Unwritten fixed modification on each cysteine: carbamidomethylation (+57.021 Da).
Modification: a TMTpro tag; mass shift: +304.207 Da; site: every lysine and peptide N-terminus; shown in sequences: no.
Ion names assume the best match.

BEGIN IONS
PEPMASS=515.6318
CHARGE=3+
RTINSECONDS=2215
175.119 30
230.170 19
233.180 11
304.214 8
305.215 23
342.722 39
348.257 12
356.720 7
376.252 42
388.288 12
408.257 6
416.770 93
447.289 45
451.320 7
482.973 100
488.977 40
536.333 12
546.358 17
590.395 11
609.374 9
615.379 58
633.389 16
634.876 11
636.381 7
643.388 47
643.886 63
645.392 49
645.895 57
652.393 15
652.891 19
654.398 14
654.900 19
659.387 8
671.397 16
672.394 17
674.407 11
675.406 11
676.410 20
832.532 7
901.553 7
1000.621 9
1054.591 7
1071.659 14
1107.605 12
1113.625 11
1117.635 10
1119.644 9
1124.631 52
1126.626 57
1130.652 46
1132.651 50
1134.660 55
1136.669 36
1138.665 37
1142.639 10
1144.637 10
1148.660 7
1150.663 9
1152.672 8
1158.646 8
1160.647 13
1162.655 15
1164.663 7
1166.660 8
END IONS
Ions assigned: {"175.119": "y1", "304.214": "y2²⁺", "832.532": "y4", "416.770": "y4²⁺", "376.252": "b1", "447.289": "b2", "546.358": "b3", "590.395": "y2-NH3", "408.257": "y4-NH3²⁺", "901.553": "y5-H3PO4", "1000.621": "y6-H3PO4", "1071.659": "y7-H3PO4", "536.333": "y7-H3PO4²⁺", "615.379": "b4-H3PO4", "348.257": "a1", "482.973": "parent-H3PO4³⁺", "305.215": "whole tag"}
Top candidate: AAVS[Phospho]PQKR
Confidence: very high, 99%
Modifications: phosphorylation on S4; Error: +0.2 ppm; Cleavages seen: 6 of 7; Taxon: Homo sapiens; Measured neutral mass: 1543.874 Da

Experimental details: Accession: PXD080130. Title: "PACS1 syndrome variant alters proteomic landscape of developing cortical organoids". This one is from Homo sapiens. Conditions of this sample: material: cortical organoids. Digested with trypsin. Mass spectrometer Orbitrap Fusion Lumos, fragmentation HCD.